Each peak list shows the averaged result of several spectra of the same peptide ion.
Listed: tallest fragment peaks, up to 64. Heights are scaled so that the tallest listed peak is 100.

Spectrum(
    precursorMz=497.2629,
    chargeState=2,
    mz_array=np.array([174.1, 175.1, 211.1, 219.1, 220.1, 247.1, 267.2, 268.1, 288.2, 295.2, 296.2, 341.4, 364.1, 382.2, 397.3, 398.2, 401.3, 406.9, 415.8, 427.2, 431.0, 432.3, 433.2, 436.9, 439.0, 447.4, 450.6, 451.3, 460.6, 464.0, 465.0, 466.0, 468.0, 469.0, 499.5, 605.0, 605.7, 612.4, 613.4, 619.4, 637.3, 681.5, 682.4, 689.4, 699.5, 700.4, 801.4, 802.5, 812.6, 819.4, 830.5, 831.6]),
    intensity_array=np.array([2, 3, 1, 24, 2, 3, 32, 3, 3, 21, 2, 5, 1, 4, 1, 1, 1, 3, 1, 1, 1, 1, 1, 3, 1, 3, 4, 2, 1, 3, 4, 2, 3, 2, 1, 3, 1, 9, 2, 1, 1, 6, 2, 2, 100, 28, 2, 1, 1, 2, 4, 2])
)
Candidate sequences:
1) YMSNPLLR 99%
Modifications: none
Matched intensity: 68%
Cleavages seen: 5 of 7
Ions assigned:
  175.1 y1
  267.2 a2
  288.2 y2
  295.2 b2
  382.2 b3
  612.4 y5
  613.4 y5 isotope
  681.5 y6-H2O
  699.5 y6
  700.4 y6 isotope
  830.5 y7
  831.6 y7 isotope

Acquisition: The sample material stems from Plasmodium falciparum. Frag. method: CID. MS2 resolution: low (0.5 m/z tolerance).